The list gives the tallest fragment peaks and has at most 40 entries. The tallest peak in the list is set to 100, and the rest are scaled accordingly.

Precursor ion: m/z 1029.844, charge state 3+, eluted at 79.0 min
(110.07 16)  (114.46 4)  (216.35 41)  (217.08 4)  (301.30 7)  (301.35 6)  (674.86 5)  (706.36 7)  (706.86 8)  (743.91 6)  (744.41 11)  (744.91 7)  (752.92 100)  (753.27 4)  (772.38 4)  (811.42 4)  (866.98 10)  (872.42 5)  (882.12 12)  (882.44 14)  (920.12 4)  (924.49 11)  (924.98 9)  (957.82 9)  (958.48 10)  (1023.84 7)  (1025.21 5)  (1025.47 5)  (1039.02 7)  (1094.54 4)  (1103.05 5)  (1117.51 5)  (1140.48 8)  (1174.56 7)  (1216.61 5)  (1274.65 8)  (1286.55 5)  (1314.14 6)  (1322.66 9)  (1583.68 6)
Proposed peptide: TDLNPDNLQGGDDLDPNYVLSSRVRTGR
Conf.: 90%
PTMs: none
Molecular formula: C128H207N41O48
Monoisotopic mass: 3086.5017 Da
Share of listed intensity explained: 50%
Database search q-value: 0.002
From protein: Creatine kinase B-type (Ckb, Q04447)
Order taken from the database: T1-D2, P5-D6, N7-L8, G10-D12, L14-D15, P16-R28
Fragment ions:
mz,ion
217.08,b2
743.91,y13-H2O²⁺
744.41,y13-NH3²⁺
752.92,y13²⁺
866.98,y15²⁺
920.12,y25³⁺
924.49,y16²⁺
957.82,y26³⁺
1023.84,parent-H2O³⁺
1039.02,y19²⁺
1094.54,y20-NH3²⁺
1103.05,y20²⁺
1216.61,y22²⁺
1314.14,y24-NH3²⁺
1322.66,y24²⁺
1583.68,b15

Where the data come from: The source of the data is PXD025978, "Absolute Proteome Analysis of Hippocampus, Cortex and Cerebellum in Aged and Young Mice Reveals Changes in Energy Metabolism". The biological material was derived from Mus musculus. Cleaved with trypsin. Fragmentation by HCD; spectra measured on Q Exactive HF.